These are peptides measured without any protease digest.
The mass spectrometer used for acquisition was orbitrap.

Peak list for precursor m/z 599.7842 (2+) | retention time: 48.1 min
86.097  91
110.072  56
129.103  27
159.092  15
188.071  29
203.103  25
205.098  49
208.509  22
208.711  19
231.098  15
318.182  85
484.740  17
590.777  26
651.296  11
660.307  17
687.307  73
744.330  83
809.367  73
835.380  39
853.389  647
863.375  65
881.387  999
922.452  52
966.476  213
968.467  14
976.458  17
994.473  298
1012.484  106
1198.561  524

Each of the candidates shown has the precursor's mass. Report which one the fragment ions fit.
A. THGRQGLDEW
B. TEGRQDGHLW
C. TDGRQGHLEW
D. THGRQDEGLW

B, i.e. TEGRQDGHLW. Matched ions (b and y): 2 for A, 9 for B, 2 for C and 4 for D.

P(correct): 0.99
Peak labels:
mz,ion
881.39,b8
853.39,a8
1198.56,p
994.47,b9
966.48,a9
86.10,imm L/I
318.18,y2
744.33,b7
687.31,b6
863.38,b8-H2O
110.07,imm H
205.10,y1
590.78,p-H2O²⁺
203.10,a2
484.74,y8²⁺
976.46,b9-H2O
231.10,b2
159.09,imm W
968.47,y8